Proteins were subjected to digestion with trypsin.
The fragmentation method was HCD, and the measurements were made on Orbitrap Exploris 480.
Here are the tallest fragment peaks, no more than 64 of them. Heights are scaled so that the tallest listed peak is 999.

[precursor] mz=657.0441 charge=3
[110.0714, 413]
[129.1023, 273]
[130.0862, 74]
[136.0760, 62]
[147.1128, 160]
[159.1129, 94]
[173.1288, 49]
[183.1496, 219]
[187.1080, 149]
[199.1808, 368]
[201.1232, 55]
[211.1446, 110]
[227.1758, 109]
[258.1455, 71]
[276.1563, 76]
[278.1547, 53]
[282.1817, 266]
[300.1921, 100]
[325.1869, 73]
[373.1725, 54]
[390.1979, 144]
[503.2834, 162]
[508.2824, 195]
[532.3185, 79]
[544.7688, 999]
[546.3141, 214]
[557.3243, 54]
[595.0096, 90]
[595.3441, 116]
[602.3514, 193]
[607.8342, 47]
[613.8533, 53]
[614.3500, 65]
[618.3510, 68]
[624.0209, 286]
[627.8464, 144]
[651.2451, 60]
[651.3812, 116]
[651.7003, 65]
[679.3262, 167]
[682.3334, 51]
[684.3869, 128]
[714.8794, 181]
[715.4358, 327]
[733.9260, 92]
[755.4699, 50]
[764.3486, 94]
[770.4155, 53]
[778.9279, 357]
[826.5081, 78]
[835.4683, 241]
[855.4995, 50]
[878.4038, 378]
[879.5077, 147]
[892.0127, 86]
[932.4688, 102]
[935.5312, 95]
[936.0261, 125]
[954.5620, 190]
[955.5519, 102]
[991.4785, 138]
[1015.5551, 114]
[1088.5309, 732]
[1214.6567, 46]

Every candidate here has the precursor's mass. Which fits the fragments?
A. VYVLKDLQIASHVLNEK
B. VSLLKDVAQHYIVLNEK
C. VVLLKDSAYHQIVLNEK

Candidate B. Count the b and y ions that match: 8 for A, 24 for B and 14 for C.

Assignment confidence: 99%
Assigned peaks: 110.07 = Imm-H | 129.10 = y1-H2O | 130.09 = y1-NH3 | 136.08 = Imm-Y | 147.11 = y1 | 159.11 = a2 | 173.13 = internal SL-CO | 187.11 = b2 | 199.18 = internal LL-CO | 201.12 = internal SL | 227.18 = internal LL | 258.15 = y2-H2O | 276.16 = y2 | 282.18 = b3-H2O | 300.19 = b3 | 373.17 = y3-NH3 | 390.20 = y3 | 503.28 = y4 | 508.28 = y8++ | 546.31 = b10++ | 595.01 = y15+++ | 595.34 = y15+++ 13C | 602.35 = y5 | 607.83 = y10++ | 624.02 = y16+++ | 627.85 = b11++ | 684.39 = b12++ | 714.88 = y12++ | 715.44 = y6 | 733.93 = b13++ | 755.47 = b7 | 770.42 = y13-NH3++ | 778.93 = y13++ | 826.51 = b8 | 835.47 = y14++ | 892.01 = y15++ | 935.53 = y16++ | 936.03 = y16++ 13C | 954.56 = b9 | 1015.56 = y8 | 1214.66 = y10